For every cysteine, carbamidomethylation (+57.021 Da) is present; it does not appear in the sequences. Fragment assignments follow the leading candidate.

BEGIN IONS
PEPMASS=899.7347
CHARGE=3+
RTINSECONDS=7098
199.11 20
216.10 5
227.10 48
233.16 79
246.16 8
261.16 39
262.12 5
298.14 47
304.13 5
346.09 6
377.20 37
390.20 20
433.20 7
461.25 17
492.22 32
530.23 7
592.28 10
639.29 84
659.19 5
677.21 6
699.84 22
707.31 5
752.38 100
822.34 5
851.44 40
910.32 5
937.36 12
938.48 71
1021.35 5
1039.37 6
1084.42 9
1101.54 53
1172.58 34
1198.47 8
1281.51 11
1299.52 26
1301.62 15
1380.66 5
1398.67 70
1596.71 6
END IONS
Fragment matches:
199.11  int. TP
216.10  int. NT
227.10  int. PE
233.16  a(2)
246.16  y(2)
261.16  b(2)
262.12  int. FN
298.14  int. PEA
346.09  int. DDD
377.20  y(3)
390.20  b(3)
492.22  y(4)
592.28  b(5)
639.29  y(5)
699.84  y(12)²⁺
707.31  b(6)
752.38  y(6)
822.34  b(7)
851.44  y(7)
937.36  b(8)
938.48  y(8)
1084.42  b(9)
1101.54  y(9)
1172.58  y(10)
1198.47  b(10)
1281.51  b(11)-H2O
1299.52  b(11)
1301.62  y(11)
1380.66  y(12)-H2O
1398.67  y(12)
Candidate peptides: {"FIEAMDDDFNTPEAYSVLFDMAR": 0.99}
Modifications: none | Molecular formula: C120H173N27O40S2 | Monoisotopic mass: 2696.1775 Da | Matched intensity: 93% | Cleavages seen: 19 of 22 | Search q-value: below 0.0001 | Protein match: Cysteine--tRNA ligase (cysS, Q8XCT9) | Location: 342-364 | Organism: Escherichia coli

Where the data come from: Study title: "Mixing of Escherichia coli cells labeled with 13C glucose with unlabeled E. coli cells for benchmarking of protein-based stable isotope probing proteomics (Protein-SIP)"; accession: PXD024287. Origin (species): Escherichia coli. Recorded for this sample: strain: K-12; material: cell pellet; medium: M9 minimal medium with glucose. The proteins underwent trypsin digestion. Instrument and fragmentation method: Q Exactive Plus, HCD.